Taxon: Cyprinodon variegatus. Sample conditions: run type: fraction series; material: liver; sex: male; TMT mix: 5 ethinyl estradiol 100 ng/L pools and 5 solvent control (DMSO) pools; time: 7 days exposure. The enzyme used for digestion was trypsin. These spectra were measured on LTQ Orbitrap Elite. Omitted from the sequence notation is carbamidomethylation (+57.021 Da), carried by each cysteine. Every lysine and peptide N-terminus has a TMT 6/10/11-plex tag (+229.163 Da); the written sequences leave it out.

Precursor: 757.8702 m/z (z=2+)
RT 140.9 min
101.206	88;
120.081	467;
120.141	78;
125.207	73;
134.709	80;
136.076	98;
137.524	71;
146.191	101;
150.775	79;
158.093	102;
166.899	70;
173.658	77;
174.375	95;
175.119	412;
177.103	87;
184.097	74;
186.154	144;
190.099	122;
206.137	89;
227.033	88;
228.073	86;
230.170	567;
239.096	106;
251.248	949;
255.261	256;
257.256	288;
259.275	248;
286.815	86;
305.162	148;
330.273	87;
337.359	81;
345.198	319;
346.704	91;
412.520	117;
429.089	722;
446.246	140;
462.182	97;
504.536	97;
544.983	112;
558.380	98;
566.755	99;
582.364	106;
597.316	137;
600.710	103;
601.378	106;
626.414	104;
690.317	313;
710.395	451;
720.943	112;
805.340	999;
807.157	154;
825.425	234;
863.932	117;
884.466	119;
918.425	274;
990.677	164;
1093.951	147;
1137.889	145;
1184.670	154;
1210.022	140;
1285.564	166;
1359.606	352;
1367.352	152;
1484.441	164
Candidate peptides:
#1 DETDDLFAGFR | confident
Molecular formula: C64[13C]4H100N15[15N]O23 | Calculated mass: 1513.7252 Da | Mass error: +0.4 ppm | Intensity explained: 37% | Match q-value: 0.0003 | Source protein: Cystathionine gamma-lyase (A0A3Q2CUV2) | Protein positions: 7-17 | Taxon: Cyprinodon variegatus | Residues the ladder does not order: E2-D4, F7-F10
Fragment ions:
175.119	y1
597.316	y5
710.395	y6
825.425	y7
345.198	b1
690.317	b4
805.340	b5
918.425	b6
158.093	y1-NH3
305.162	y2-NH3
446.246	a2
120.081	imm F
230.170	whole tag